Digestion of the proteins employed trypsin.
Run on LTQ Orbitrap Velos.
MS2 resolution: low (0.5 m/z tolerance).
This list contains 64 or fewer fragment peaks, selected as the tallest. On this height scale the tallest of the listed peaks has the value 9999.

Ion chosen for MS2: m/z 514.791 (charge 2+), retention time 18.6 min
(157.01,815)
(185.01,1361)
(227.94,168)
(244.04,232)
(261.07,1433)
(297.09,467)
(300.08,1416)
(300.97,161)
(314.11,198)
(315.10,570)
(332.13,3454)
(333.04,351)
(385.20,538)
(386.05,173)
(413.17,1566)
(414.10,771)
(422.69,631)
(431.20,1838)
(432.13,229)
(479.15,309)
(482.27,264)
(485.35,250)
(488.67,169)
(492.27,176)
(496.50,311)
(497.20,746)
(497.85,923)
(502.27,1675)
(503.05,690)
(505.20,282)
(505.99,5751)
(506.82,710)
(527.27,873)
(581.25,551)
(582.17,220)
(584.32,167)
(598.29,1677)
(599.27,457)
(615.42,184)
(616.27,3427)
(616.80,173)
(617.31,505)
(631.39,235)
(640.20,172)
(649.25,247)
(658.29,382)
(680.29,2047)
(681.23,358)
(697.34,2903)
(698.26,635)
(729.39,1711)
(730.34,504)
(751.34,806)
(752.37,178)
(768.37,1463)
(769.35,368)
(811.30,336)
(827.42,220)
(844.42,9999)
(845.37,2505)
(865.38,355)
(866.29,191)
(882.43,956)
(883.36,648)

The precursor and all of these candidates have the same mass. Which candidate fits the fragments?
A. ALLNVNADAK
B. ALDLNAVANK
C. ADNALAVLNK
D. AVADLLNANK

The answer is B, ALDLNAVANK. For the b and y ions, the match counts are 8 for A, 17 for B, 6 for C and 6 for D.

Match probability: 99%
Explained peaks: 157.01 [a2], 185.01 [b2], 244.04 [y2-NH3], 261.07 [y2], 300.08 [b3], 314.11 [y3-H2O], 315.10 [y3-NH3], 332.13 [y3], 385.20 [a4], 413.17 [b4], 422.69 [y8^2], 431.20 [y4], 432.13 [y4 13C], 502.27 [y5], 505.99 [p-H2O^2], 527.27 [b5], 581.25 [b6-NH3], 582.17 [b6-NH3 13C], 598.29 [b6], 616.27 [y6], 680.29 [b7-NH3], 681.23 [b7-NH3 13C], 697.34 [b7], 698.26 [b7 13C], 729.39 [y7], 730.34 [y7 13C], 751.34 [b8-NH3], 752.37 [b8-NH3 13C], 768.37 [b8], 769.35 [b8 13C], 827.42 [y8-NH3], 844.42 [y8], 845.37 [y8 13C], 865.38 [b9-NH3], 866.29 [b9-NH3 13C], 882.43 [b9], 883.36 [b9 13C]